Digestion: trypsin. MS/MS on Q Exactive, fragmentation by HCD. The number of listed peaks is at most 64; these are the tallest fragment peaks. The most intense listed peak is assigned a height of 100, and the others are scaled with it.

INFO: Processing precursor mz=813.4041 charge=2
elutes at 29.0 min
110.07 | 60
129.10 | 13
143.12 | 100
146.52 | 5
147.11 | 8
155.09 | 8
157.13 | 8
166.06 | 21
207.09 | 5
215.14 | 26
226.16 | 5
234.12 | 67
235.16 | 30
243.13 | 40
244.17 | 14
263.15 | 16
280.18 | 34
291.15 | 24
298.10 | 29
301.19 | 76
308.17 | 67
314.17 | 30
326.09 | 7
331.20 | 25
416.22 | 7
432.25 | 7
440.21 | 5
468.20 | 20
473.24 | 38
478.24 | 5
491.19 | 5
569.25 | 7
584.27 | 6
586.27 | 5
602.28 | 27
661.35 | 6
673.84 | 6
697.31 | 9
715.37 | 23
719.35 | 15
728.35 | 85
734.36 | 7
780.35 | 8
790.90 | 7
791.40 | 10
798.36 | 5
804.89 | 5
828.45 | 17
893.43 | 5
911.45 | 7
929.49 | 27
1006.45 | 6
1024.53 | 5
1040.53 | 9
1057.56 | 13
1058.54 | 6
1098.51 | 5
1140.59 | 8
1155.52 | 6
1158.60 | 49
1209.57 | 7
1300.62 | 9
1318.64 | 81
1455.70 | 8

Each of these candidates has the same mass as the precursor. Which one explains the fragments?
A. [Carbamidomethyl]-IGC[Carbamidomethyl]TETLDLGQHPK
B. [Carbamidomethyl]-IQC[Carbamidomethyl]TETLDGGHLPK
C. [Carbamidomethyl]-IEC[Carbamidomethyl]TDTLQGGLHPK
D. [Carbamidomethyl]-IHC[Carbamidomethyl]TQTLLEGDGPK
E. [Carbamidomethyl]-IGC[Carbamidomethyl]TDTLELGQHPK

D, sequence [Carbamidomethyl]-IHC[Carbamidomethyl]TQTLLEGDGPK. b and y ions that find a matching peak: 4 for A, 4 for B, 4 for C, 21 for D and 4 for E.

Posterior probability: 0.85
Explained peaks: {"147.11": "y1", "244.17": "y2", "301.19": "y3", "416.22": "y4", "473.24": "y5", "602.28": "y6", "715.37": "y7", "828.45": "y8", "929.49": "y9", "1057.56": "y10", "1158.60": "y11", "1318.64": "y12", "1455.70": "y13", "728.35": "y13^2+", "308.17": "b2", "468.20": "b3", "569.25": "b4", "697.31": "b5", "798.36": "b6", "911.45": "b7", "1024.53": "b8", "129.10": "y1-H2O", "226.16": "y2-H2O", "584.27": "y6-H2O", "1040.53": "y10-NH3", "1140.59": "y11-H2O", "1300.62": "y12-H2O", "719.35": "y13-H2O^2+", "780.35": "b6-H2O", "893.43": "b7-H2O", "143.12": "a1", "280.18": "a2", "440.21": "a3", "804.89": "precursor-NH3^2+", "215.14": "int. TL", "243.13": "int. LE", "298.10": "int. HC[Carbamidomethyl]", "491.19": "int. C[Carbamidomethyl]TQT", "110.07": "imm H"}